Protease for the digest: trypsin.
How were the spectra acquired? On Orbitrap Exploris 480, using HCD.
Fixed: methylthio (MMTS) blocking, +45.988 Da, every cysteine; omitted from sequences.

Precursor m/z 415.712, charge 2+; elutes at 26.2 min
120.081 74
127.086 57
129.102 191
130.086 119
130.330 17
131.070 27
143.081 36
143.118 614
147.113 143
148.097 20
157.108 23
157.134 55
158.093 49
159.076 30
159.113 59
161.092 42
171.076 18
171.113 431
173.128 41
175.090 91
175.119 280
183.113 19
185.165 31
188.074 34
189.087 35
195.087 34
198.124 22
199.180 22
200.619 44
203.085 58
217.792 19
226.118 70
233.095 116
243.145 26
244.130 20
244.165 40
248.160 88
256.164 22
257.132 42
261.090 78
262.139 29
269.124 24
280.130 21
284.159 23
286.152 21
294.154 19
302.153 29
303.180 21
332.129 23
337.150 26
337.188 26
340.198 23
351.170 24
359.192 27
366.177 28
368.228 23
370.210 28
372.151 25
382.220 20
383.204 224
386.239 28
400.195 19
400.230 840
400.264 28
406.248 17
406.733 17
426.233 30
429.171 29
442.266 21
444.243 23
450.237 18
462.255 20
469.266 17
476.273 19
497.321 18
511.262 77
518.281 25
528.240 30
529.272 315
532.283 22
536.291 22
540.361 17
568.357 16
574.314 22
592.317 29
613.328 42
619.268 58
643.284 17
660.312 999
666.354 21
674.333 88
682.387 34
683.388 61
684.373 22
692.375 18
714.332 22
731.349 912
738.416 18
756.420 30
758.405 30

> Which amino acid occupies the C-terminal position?
Arginine (R).

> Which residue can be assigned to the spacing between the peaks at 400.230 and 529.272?
The gap is 129.042, which matches glutamate (E), residue mass 129.043.

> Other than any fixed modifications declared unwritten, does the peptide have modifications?
Nope.

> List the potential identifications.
{"VAMEPQR": "99%"}

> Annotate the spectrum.
  143.118 a2
  157.108 y1-H2O
  158.093 y1-NH3
  171.113 b2
  175.090 internal AM-CO
  175.119 y1
  198.124 internal PQ-CO
  203.085 internal AM
  226.118 internal PQ
  233.095 internal ME-CO
  261.090 internal ME
  286.152 y2-NH3
  302.153 b3
  303.180 y2
  332.129 internal AME
  366.177 y6^2+
  382.220 y3-H2O
  383.204 y3-NH3
  400.230 y3
  511.262 y4-H2O
  529.272 y4
  643.284 y5-NH3
  660.312 y5
  731.349 y6

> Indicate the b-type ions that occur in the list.
b2 and b3.

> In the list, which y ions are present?
y1, y2, y3, y4, y5 and y6.

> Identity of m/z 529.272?
The peak at m/z 529.272 is assigned to y4, which represents the last 4 residues (EPQR), charge 1+.

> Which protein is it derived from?
AAA+ ATPase domain-containing protein (AXG93_146s1020, A0A176W7G6), residues 425 to 431.